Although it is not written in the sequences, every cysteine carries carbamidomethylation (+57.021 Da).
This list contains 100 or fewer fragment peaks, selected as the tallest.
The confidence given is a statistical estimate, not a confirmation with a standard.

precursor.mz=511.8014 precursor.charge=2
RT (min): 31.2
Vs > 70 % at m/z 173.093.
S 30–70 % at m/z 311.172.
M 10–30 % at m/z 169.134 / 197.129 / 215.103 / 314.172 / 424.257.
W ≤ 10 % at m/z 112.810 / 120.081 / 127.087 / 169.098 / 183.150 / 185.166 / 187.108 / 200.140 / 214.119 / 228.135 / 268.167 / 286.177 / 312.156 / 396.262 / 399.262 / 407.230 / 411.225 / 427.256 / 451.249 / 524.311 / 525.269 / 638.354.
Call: VDVIPVNLPG [high]
Modified residues: none
Formula: C47H79N11O14
Calculated mass: 1021.5808 Da
Error: +7.3 ppm
Intensity explained: 88%
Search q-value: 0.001
Protein's organism: Homo sapiens
Measured neutral mass: 1021.588 Da
Specificity: one end was not made by the enzyme
Stretches of unproven order: V1-D2, V6-N7, P9-G10
Annotated peaks: {"173.093": "y2", "286.177": "y3", "215.103": "b2", "314.172": "b3", "427.256": "b4", "524.311": "b5", "268.167": "y3-H2O", "187.108": "a2", "399.262": "a4", "169.134": "int PV-CO", "197.129": "int PV", "200.140": "int NL-CO", "214.119": "int VN", "228.135": "int NL", "311.172": "int PVN", "424.257": "int IPVN"}

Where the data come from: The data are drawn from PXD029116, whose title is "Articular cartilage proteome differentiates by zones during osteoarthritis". The sample analysed here came from Homo sapiens. Sample conditions: material: articular cartilage; extract: deep zone. The protease here was trypsin. The spectra were recorded on Q Exactive.